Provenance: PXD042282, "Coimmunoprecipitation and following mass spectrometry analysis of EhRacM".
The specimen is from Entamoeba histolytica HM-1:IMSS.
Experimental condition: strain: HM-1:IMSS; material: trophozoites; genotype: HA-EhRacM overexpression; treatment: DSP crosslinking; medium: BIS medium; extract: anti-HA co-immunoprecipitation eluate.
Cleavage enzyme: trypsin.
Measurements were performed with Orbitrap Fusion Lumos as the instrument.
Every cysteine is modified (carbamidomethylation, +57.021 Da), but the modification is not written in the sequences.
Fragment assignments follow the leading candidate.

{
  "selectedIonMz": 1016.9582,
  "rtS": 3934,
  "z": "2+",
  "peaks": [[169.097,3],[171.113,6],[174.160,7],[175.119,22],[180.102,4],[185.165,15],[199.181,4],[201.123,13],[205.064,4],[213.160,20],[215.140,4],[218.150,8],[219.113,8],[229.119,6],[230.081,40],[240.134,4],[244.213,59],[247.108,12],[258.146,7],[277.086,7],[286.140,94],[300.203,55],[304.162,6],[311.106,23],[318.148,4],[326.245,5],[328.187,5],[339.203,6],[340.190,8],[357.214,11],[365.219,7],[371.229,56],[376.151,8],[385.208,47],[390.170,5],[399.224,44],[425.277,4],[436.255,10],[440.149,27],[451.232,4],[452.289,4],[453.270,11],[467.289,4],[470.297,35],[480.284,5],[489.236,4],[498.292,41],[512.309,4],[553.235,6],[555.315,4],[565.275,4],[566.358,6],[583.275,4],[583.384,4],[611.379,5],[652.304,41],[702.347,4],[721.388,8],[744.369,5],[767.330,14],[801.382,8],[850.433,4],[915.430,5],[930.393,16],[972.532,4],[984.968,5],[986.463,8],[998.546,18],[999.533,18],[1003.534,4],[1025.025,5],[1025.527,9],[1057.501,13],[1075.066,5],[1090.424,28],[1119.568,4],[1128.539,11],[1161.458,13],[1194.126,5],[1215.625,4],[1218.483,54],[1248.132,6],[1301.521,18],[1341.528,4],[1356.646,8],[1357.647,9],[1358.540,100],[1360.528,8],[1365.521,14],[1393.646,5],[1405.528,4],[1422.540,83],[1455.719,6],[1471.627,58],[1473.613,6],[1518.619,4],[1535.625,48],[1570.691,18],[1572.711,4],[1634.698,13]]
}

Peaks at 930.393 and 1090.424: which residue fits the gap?
The residue mass of cysteine (C) with carbamidomethylation is 160.031, which matches the gap of 160.031.

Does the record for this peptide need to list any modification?
Yes; oxidation on M8.

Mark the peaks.
175.119 = y1 | 304.162 = y2 | 451.232 = y3 | 565.275 = y4 | 652.304 = y5 | 767.330 = y6 | 930.393 = y7 | 1090.424 = y8 | 1161.458 = y9 | 1218.483 = y10 | 1365.521 = y11 | 1422.540 = y12 | 1535.625 = y13 | 1634.698 = y14 | 171.113 = b2 | 286.140 = b3 | 399.224 = b4 | 498.292 = b5 | 611.379 = b6 | 1301.521 = y11-CH4SO | 1358.540 = y12-CH4SO | 1471.627 = y13-CH4SO | 1570.691 = y14-CH4SO | 480.284 = b5-H2O | 258.146 = a3 | 371.229 = a4 | 470.297 = a5 | 583.384 = a6 | 318.148 = internal IGM[Oxidation] | 326.245 = internal IVI | 328.187 = internal DIV | 385.208 = internal GDIV

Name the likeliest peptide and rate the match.
LGDIVIGM[Oxidation]GACYDSNFER
Assignment confidence: 99%

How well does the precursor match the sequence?
The error is -0.6 ppm, given a calculated m/z of 1016.9588.

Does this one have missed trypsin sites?
Zero missed sites.